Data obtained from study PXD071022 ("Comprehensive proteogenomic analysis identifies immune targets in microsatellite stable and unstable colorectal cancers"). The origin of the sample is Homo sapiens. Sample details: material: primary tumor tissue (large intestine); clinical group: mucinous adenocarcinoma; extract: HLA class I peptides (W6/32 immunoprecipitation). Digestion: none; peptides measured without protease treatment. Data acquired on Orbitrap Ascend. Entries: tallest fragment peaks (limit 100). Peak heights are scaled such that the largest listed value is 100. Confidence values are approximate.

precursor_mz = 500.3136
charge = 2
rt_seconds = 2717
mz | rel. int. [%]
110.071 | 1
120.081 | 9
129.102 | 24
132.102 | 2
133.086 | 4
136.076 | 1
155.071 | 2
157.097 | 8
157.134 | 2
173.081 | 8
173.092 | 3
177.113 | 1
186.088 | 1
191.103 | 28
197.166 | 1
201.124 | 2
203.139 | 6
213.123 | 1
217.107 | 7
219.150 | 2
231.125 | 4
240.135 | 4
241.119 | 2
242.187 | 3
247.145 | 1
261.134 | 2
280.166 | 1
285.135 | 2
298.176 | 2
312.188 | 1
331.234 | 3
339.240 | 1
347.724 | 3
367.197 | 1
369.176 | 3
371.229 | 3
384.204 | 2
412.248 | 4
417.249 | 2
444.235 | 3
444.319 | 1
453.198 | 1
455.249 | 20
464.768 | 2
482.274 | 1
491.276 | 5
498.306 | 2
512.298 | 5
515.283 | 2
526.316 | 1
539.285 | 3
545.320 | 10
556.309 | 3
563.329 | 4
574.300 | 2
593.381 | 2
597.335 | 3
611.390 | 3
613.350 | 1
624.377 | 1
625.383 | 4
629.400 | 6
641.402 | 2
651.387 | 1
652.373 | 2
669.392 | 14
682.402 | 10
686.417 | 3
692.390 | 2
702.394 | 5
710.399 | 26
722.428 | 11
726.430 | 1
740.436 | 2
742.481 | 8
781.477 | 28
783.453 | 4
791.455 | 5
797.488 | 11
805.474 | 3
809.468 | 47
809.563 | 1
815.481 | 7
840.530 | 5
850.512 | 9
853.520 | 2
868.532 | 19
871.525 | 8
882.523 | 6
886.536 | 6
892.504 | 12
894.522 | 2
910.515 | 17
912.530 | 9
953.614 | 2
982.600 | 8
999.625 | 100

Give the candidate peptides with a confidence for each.
KEIGQLKAI
Confidence: high

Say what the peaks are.
y1 at 132.102 | y2 at 203.139 | b2-H2O at 240.135 | b2-NH3 at 241.119 | y3 at 331.234 | b3 at 371.229 | y4 at 444.319 | b5-NH3 at 539.285 | b5 at 556.309 | y6 at 629.400 | a6 at 641.402 | b6-H2O at 651.387 | b6-NH3 at 652.373 | b6 at 669.392 | y7 at 742.481 | b7 at 797.488 | a8 at 840.530 | b8-H2O at 850.512 | y8-H2O at 853.520 | b8 at 868.532 | y8 at 871.525 | precursor at 999.625
Probably mixed in: SPLKHFVTA [z=2] - y2 at 191.103 | b3 at 298.176 | b5 at 563.329 | y5 at 574.300 | y6 at 702.394 | b6 at 710.399 | b7 at 809.468 | y7 at 815.481 | b8 at 910.515 | y8 at 912.530